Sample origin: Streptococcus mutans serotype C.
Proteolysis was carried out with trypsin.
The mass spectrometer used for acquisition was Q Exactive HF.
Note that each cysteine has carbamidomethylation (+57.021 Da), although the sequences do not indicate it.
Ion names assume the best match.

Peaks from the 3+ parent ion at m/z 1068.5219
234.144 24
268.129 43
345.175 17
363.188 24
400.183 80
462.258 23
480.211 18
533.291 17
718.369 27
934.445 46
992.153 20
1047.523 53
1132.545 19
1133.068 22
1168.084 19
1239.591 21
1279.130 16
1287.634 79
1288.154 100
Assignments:
* 234.14 = y2+
* 345.18 = y3-H2O+
* 363.19 = y3+
* 400.18 = int. PSTN
* 462.26 = y4+
* 533.29 = y5+
* 718.37 = y7+
* 934.45 = y9+
* 1047.52 = y10+
* 1132.55 = y21++
* 1168.08 = y22++
* 1279.13 = y25-NH3++
* 1287.63 = y25++
Potential peptides:
  ETPSTNPAAATVENTDQTTKVITDNAAVESK - 0.90
Elemental formula: C132H219N37O55
Theoretical neutral mass: 3202.5477 Da
Explained intensity: 67%
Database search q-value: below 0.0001
Source protein: Levansucrase (ftf, P11701)
Residues: 75-105